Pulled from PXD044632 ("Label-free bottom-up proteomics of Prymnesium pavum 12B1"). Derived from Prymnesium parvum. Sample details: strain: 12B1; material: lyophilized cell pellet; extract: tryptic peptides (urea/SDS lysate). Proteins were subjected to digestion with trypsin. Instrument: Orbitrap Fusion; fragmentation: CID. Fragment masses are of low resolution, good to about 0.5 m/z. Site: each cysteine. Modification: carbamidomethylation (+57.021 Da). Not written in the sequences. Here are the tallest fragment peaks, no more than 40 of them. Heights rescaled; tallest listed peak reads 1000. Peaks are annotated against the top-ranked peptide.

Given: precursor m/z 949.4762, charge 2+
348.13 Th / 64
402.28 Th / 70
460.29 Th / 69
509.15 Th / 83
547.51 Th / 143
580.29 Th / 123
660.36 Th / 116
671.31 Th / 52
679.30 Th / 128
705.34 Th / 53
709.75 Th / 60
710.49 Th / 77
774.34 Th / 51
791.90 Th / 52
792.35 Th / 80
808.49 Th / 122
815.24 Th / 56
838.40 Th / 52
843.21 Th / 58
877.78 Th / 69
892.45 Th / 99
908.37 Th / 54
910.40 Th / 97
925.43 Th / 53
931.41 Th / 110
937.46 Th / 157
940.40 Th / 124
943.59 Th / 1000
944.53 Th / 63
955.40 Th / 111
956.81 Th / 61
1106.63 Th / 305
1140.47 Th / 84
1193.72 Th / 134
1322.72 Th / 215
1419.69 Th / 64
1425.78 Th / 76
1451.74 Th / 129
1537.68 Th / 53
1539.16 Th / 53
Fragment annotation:
460.29	y4
547.51	y5
660.36	y6
943.59	y9
1106.63	y10
1193.72	y11
1322.72	y12
1451.74	y13
348.13	b3
705.34	b6
792.35	b7
955.40	b8
925.43	y9-H2O
774.34	b7-H2O
937.46	b8-H2O
940.40	precursor-H2O^2
944.53	y9 13C
Rank 1: LYAVEESYPGELSTIAR
Conf.: 0.99
Modified residues: none | Theoretical neutral mass: 1896.9469 Da | Matched intensity: 62% | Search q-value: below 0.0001 | Protein match: diphosphomevalonate decarboxylase (AB1Y20_012503, A0AB34IIL6)